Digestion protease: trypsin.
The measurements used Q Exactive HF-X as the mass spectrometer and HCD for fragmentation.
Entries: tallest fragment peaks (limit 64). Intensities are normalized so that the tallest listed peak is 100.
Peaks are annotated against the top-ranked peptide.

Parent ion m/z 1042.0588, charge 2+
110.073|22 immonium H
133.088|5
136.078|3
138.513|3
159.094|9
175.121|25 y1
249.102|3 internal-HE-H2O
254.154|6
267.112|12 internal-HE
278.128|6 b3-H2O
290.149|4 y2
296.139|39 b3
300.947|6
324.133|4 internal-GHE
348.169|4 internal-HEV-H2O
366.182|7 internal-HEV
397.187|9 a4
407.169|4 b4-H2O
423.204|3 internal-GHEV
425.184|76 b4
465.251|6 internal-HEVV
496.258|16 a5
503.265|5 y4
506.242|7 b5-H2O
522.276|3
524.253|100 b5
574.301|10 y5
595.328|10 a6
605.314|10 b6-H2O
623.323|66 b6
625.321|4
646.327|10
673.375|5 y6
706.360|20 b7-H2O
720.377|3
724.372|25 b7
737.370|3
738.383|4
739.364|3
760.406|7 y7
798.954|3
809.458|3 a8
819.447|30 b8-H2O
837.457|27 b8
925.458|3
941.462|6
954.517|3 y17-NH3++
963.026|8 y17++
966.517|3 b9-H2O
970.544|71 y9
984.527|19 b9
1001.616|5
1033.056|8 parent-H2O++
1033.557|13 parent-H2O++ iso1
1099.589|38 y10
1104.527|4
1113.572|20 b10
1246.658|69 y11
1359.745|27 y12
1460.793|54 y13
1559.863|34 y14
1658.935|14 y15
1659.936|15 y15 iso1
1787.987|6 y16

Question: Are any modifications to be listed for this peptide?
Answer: The answer is no.

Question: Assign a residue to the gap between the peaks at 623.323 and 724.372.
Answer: The spacing comes out at 101.049. That corresponds to threonine (T), residue mass 101.048.

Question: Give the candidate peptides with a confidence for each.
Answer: TGHEVVTLFEPLSVANVDR - high, 99%